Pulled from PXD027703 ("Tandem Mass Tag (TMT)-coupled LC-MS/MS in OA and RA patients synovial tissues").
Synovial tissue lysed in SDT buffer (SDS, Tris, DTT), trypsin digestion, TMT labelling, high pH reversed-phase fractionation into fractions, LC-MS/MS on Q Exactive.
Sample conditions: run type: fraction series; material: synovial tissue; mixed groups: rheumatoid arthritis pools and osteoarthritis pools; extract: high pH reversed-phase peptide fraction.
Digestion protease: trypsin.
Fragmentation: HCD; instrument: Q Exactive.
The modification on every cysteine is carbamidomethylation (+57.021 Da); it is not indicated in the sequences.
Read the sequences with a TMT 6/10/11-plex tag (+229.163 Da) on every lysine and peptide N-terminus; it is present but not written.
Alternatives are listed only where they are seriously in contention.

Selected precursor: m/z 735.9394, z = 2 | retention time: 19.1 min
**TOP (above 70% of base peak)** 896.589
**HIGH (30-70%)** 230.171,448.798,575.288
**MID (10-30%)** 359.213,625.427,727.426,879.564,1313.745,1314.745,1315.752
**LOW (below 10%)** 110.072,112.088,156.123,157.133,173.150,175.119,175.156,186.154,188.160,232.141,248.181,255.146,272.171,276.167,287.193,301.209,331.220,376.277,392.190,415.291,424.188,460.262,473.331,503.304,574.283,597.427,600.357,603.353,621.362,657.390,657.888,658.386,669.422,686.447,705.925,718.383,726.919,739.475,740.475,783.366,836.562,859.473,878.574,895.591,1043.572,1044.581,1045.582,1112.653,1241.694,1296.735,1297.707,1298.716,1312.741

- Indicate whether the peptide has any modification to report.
  No, nothing to report.

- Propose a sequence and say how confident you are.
  ETDPLGKPR, 0.99

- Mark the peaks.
  175.119 [y1], 272.171 [y2], 686.447 [y4], 896.589 [y6], 448.798 [y6²⁺], 1112.653 [y8], 359.213 [b1], 460.262 [b2], 575.288 [b3], 600.357 [b7²⁺], 255.146 [y2-NH3], 669.422 [y4-NH3], 879.564 [y6-NH3], 331.220 [a1], 727.426 [precursor-NH3²⁺], 625.427 [internal-PLGK], 112.088 [imm. R-NH3], 230.171 [cleaved tag]